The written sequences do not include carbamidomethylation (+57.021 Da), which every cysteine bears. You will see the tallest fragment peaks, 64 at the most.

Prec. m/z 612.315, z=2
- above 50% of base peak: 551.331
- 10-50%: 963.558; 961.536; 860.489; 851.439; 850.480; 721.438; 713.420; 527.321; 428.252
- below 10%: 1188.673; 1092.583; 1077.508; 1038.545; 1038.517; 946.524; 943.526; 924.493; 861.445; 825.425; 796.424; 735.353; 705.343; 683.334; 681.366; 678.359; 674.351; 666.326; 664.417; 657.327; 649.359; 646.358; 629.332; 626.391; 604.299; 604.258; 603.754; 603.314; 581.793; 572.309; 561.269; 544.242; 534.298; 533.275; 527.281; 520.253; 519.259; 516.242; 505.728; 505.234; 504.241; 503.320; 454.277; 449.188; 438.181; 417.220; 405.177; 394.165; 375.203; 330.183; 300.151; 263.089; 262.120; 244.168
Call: MMTFSVVPSPK, probability 99%
Modifications: none
Formula: C55H90N12O15S2
Monoisotopic mass: 1222.6090 Da
Matched intensity: 27%
Backbone bonds with an ion: 9 of 10
Termini: one end was not made by the enzyme
Ion assignments:
y7+	713.420
y9+	961.536
y8+	860.489
y4+	428.252
y5+	527.321
y6+	626.391
precursor-H2O++	603.314
y10+	1092.583
y2+	244.168
b2+	263.089
b10+	1077.508
y9-H2O+	943.526

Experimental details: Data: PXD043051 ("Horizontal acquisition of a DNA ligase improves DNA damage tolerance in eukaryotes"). Sample species: Adineta vaga. Conditions of this sample: material: whole animal soluble protein extract. The sample was digested using trypsin. Recorded on timsTOF Pro.